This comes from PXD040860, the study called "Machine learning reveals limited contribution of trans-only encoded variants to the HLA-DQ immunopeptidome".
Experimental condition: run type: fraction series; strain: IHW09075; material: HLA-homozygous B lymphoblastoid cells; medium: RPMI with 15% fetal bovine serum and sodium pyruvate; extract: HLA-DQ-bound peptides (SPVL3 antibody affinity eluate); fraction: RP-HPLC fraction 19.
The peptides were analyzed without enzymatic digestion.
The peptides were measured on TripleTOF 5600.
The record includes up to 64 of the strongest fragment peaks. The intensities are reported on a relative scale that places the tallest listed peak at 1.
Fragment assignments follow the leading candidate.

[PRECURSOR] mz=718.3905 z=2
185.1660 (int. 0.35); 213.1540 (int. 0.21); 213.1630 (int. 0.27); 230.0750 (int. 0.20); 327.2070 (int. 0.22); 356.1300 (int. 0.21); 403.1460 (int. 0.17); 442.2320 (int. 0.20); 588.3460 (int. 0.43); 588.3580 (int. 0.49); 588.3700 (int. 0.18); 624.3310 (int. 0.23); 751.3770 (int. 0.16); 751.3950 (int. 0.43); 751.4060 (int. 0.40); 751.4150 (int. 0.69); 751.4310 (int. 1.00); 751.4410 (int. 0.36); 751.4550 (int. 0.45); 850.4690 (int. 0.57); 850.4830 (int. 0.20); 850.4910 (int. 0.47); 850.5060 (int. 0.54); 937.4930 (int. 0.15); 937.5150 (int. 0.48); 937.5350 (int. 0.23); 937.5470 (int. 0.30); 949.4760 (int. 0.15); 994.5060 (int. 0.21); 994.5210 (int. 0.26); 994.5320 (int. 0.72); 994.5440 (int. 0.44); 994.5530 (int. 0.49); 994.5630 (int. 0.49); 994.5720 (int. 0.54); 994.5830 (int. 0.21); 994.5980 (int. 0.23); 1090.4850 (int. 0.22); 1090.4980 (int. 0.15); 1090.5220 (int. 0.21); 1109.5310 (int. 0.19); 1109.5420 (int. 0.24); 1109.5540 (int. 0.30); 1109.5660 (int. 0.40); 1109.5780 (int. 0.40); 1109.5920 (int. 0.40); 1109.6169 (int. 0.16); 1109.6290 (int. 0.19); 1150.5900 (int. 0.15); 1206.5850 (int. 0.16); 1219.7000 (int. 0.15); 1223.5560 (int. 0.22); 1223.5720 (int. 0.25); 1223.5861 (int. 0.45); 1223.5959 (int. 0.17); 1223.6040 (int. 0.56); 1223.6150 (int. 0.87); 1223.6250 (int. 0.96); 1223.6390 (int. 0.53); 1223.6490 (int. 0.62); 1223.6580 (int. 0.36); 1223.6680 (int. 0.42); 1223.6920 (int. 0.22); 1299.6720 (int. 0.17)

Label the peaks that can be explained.
588.3460 y6; 751.4060 y7; 850.4830 y8; 937.5150 y9; 994.5320 y10; 1109.5540 y11; 1223.6040 y12; 213.1630 b2; 327.2070 b3; 442.2320 b4; 949.4760 b9; 624.3310 b12^2; 1206.5850 y12-17; 185.1660 a2

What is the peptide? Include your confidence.
VLNDGSVYTARAVA, probability 99%

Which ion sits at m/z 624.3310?
The peak at m/z 624.3310 belongs to b12^2, i.e. the first 12 residues (VLNDGSVYTARA), charge 2+.

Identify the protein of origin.
Desmocollin-3 (DSC3, Q14574), residues 73 to 86.